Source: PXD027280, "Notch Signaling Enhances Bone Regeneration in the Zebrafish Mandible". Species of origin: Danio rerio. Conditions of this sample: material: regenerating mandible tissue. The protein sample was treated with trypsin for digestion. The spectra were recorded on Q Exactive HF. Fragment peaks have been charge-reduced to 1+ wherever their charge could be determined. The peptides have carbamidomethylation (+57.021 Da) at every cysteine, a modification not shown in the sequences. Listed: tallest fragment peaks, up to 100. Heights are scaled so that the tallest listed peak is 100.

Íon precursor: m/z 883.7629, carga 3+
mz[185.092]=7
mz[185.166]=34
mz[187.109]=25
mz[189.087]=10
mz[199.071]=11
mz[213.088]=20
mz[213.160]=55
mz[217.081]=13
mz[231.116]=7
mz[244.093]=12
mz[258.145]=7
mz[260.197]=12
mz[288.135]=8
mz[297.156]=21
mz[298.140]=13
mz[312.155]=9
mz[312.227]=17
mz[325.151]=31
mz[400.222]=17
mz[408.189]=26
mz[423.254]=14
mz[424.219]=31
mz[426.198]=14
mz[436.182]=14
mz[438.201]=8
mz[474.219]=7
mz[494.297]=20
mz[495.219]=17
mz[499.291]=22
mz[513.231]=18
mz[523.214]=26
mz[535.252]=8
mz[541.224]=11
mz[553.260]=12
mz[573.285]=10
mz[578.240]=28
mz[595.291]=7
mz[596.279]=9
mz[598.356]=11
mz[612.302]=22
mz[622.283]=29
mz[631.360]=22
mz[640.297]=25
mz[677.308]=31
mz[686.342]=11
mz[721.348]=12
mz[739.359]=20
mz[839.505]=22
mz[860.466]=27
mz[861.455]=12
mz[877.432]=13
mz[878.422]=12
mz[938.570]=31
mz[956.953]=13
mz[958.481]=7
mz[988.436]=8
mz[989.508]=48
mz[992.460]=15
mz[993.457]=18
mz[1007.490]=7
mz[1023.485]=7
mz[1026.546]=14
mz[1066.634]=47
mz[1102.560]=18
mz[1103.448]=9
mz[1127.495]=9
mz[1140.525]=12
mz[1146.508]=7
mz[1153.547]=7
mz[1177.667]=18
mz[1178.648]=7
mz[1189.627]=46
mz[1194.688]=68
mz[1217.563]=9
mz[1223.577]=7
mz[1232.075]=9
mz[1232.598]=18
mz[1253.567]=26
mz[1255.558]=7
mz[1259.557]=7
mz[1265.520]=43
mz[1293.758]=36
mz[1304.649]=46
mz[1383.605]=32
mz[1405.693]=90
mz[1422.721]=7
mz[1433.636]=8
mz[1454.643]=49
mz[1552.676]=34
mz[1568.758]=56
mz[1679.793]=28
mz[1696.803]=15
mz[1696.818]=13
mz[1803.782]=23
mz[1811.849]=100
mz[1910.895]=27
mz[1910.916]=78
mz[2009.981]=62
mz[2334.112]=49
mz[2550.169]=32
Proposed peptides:
1. VSEGN(-17.03)GLVVDQYTDSLETQHAYIK [medium]
Neutral mass: 2648.267 Da
Ions assigned: y2 at 260.20 | y3 at 423.25 | y4 at 494.30 | y5 at 631.36 | y7 at 860.47 | y8 at 989.51 | y10 at 1189.63 | y11 at 1304.65 | y12 at 1405.69 | y13 at 1568.76 | y14 at 1696.82 | y15 at 1811.85 | y16 at 1910.92 | y17 at 2009.98 | y21 at 2334.11 | y22^2+ at 1232.08 | y23 at 2550.17 | b2 at 187.11 | b7 at 640.30 | b8 at 739.36 | y14-NH3 at 1679.79 | y22-NH3^2+ at 1223.58 | b3-H2O at 298.14 | b7-H2O at 622.28 | b8-H2O at 721.35 | a7 at 612.30 | internal LVV at 312.23 | internal GN(-17.03)GL at 325.15